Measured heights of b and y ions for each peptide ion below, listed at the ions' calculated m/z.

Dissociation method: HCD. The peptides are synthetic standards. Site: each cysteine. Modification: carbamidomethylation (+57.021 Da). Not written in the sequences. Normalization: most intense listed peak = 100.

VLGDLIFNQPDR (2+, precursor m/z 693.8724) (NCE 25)
175.119 5 y1+
213.160 32 b2+
270.181 5 b3+
290.146 1 y2+
385.208 25 b4+
387.199 33 y3+
388.688 1 y6++
445.230 1 y7++
498.292 26 b5+
501.772 1 y8++
515.257 13 y4+
587.796 5 y10++
611.376 19 b6+
629.300 27 y5+
644.338 12 y11++
758.445 4 b7+
776.369 100 y6+
872.488 2 b8+
889.453 51 y7+
1000.546 6 b9+
1002.537 17 y8+
1117.564 7 y9+
1174.585 65 y10+
1212.626 1 b11+
1287.669 3 y11+

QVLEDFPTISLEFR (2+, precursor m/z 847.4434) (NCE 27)
175.119 3 y1+
228.134 31 b2+
322.187 9 y2+
341.218 12 b3+
451.230 5 y3+
470.261 5 b4+
481.769 7 y8++
555.303 4 y9++
564.314 4 y4+
585.288 7 b5+
651.346 25 y5+
677.338 1 y11++
732.356 7 b6+
733.880 2 y12++
764.430 5 y6+
783.414 1 y13++
865.478 7 y7+
930.457 1 b8+
962.531 100 y8+
1043.541 1 b9+
1109.599 28 y9+
1130.573 1 b10+
1224.626 24 y10+
1353.668 22 y11+
1466.753 32 y12+
1565.821 1 y13+

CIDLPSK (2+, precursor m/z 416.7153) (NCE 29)
147.113 22 y1+
234.145 15 y2+
274.122 10 b2+
331.198 100 y3+
389.149 22 b3+
444.282 23 y4+
502.233 3 b4+
559.309 66 y5+
672.393 14 y6+
686.318 1 b6+

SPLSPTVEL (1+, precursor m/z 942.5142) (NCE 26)
185.092 2 b2+
298.176 16 b3+
360.213 4 y3+
385.208 30 b4+
461.261 2 y4+
482.261 2 b5+
558.313 100 y5+
583.309 13 b6+
645.345 26 y6+
682.377 43 b7+
758.429 2 y7+
811.420 30 b8+
855.482 5 y8+